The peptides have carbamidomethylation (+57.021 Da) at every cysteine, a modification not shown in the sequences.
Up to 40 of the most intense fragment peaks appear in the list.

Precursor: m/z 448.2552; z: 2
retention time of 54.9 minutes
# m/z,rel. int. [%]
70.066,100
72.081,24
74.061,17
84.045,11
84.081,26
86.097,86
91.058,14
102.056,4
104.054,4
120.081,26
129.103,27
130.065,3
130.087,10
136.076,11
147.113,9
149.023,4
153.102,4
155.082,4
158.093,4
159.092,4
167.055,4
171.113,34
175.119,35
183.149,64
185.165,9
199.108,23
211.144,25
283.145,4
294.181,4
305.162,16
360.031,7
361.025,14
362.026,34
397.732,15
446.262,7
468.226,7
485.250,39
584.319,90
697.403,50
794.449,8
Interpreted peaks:
m/z 175.12: y1
m/z 485.25: y3
m/z 584.32: y4
m/z 697.40: y5
m/z 794.45: y6
m/z 397.73: y6^2
m/z 199.11: b2
m/z 158.09: y1-17
m/z 305.16: y2-17
m/z 468.23: y3-17
m/z 294.18: b3-18
m/z 74.06: a1
m/z 171.11: a2
m/z 183.15: int(PI-28)
m/z 211.14: int(PI)
m/z 70.07: P immonium
m/z 72.08: V immonium
m/z 86.10: L/I immonium
m/z 120.08: F immonium
m/z 136.08: Y immonium
Hits:
- TPIVYFR	99%
Mods: none
Chemical formula: C44H66N10O10
Monoisotopic mass: 894.4963 Da
Precursor error: -0.5 ppm
Matched intensity: 77%
Backbone bonds with an ion: 5 of 6
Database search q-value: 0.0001
From protein: C1q domain-containing protein (DPMN_143321, A0A9D4GDG1)
Location: 111-117
Protein's organism: Dreissena polymorpha

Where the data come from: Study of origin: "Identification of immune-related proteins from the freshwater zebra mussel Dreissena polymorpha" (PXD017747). The specimen is from Dreissena polymorpha. Peptides were generated by digestion with trypsin. The instrument was Q Exactive HF.